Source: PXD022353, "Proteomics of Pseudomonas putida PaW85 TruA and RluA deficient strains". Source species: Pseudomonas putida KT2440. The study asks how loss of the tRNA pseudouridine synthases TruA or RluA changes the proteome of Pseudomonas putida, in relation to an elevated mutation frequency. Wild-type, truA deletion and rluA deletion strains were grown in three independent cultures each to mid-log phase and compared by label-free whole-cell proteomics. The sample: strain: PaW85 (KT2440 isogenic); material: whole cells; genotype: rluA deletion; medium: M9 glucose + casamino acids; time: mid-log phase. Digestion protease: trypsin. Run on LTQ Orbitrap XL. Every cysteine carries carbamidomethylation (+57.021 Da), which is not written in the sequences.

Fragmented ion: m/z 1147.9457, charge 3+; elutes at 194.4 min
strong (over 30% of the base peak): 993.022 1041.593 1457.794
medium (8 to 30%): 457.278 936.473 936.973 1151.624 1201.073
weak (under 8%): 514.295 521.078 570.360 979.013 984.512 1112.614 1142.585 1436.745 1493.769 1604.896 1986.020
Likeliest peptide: TNKIIQQLEAEQMSKEIPTFAPGDTVVVQVK
Reliability: 30%
Other candidates: TNKIIQQIEAEQMSKEIPTFAPGDTVVVQVK (prob. 30%); another sequence or form (prob. 40%)
Mass alone cannot separate the I and L versions.
Interpreted peaks under the best match: y14 1457.794, y10 1041.593, b17(2+) 993.022, b16(2+) 13C 936.973, b4 457.278, b16(2+) 936.473, y11 1112.614, y26(2+) 1436.745, b5 570.360, b17-17(2+) 984.512, y29-18(2+) 1604.896